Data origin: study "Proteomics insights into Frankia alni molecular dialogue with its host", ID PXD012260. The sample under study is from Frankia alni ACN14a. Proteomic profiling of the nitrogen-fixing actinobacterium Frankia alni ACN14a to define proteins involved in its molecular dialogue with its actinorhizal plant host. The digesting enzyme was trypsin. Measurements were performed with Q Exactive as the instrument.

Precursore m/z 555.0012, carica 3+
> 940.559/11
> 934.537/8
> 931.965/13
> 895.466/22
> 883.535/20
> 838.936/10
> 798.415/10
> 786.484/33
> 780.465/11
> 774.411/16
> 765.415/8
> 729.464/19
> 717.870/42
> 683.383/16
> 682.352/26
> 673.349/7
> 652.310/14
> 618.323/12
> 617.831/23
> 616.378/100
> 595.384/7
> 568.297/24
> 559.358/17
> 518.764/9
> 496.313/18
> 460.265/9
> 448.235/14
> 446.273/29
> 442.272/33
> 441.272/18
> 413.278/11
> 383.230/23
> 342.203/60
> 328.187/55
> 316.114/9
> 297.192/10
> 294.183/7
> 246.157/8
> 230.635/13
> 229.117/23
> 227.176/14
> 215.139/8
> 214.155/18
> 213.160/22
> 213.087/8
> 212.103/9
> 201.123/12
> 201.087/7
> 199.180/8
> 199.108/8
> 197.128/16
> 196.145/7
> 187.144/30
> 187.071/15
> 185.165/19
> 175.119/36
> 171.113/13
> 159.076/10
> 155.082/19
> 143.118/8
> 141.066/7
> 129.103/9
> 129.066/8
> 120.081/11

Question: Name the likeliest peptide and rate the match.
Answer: PTIAIVGAGPGLGLSIAR
Probability: 99%
Not ruled out: nothing close

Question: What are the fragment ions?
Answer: {"616.378": "y6", "175.119": "y1", "442.272": "y9++", "786.484": "y8", "446.273": "y4", "383.230": "b4", "883.535": "y9", "729.464": "y7", "496.313": "b5", "559.358": "y5", "171.113": "a2", "780.465": "b9", "940.559": "y10", "212.103": "internal GPG", "199.108": "b2", "246.157": "y2", "934.537": "b11", "595.384": "b6", "294.183": "b3-H2O"}